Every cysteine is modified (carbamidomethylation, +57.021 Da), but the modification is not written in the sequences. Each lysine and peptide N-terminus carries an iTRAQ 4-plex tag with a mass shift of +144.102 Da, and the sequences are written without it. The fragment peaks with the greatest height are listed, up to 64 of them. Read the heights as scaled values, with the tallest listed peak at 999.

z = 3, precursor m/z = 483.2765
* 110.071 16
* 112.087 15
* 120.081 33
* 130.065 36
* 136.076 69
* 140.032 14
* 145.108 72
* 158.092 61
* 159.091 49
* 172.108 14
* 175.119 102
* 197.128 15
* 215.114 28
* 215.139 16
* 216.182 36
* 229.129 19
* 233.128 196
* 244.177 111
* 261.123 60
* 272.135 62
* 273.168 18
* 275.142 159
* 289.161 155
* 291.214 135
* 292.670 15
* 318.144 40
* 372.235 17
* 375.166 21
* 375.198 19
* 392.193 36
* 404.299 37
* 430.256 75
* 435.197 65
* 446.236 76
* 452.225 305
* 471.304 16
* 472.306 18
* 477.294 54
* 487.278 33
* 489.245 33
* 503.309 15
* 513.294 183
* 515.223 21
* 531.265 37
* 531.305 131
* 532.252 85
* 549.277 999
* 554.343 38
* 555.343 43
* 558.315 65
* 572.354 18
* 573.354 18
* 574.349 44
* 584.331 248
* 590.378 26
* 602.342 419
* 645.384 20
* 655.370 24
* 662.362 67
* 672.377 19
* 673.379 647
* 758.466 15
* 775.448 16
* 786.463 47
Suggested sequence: VWTAALLPYGGR (very high, 99%)
Modifications: only the fixed ones; Calculated monoisotopic mass: 1446.8105 Da; Share of listed intensity explained: 83%; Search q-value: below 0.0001; Protein: Metaxin-1 (Mtx1, A0A6I8MWZ8); Residues whose order the peaks leave open: none
Peaks accounted for: 175.119 y1 | 289.161 y3 | 452.225 y4 | 549.277 y5 | 275.142 y5^2 | 662.362 y6 | 775.448 y7 | 244.177 b1 | 430.256 b2 | 531.305 b3 | 602.342 b4 | 673.379 b5 | 786.463 b6 | 158.092 y1-NH3 | 215.114 y2-NH3 | 272.135 y3-NH3 | 435.197 y4-NH3 | 532.252 y5-NH3 | 513.294 b3-H2O | 584.331 b4-H2O | 655.370 b5-H2O | 216.182 a1 | 503.309 a3 | 574.349 a4 | 645.384 a5 | 758.466 a6 | 233.128 internal PY-CO | 261.123 internal PY | 318.144 internal PYG | 375.166 internal PYGG | 112.087 Imm-R-NH3 | 136.076 Imm-Y | 159.091 Imm-W | 145.108 tag ion

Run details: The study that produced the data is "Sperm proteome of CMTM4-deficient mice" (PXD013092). Organism: Mus musculus. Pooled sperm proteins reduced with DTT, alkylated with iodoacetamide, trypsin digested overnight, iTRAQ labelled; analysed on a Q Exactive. Enzymatic digestion was performed using trypsin. Acquisition instrument: Q Exactive.